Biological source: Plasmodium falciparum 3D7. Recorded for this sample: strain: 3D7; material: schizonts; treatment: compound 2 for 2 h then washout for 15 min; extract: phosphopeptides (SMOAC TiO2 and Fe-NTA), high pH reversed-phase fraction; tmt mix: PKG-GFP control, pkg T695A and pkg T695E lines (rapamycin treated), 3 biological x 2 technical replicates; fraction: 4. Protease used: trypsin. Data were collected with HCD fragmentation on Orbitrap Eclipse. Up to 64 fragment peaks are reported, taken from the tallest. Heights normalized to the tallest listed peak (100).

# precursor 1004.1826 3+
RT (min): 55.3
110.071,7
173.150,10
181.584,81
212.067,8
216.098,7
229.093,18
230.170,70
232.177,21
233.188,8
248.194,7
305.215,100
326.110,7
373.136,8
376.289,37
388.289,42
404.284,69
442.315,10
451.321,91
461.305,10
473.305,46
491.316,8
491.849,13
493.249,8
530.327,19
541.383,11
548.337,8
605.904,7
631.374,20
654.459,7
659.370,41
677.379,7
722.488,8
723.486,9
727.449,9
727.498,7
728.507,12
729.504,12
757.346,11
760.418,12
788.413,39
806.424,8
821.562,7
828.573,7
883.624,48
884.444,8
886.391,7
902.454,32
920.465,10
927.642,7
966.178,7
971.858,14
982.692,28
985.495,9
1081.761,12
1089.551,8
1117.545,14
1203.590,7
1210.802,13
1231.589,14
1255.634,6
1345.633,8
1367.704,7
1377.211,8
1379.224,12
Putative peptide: [TMTpro]-VS[Phospho]GEENTNNNNNEEVVK[TMTpro]K[TMTpro] (near certain)
Modified residues: a TMTpro tag on the N-terminus, phosphorylation on S2, a TMTpro tag on K17 and a TMTpro tag on K18; Mass error: +1.1 ppm; Matched intensity: 58%; Bond coverage: 9 of 17; Precursor neutral mass: 3009.526 Da
Fragment ions:
451.321: y1
883.624: y2
442.315: y2++
982.692: y3
491.849: y3++
1081.761: y4
541.383: y4++
1210.802: y5
605.904: y5++
727.449: y7++
404.284: b1
757.346: b4
886.391: b5
473.305: b2-H3PO4
530.327: b3-H3PO4
659.370: b4-H3PO4
788.413: b5-H3PO4
902.454: b6-H3PO4
1117.545: b8-H3PO4
1231.589: b9-H3PO4
1345.633: b10-H3PO4
376.289: a1
216.098: internal NT
229.093: internal NN
373.136: internal EEN
305.215: whole tag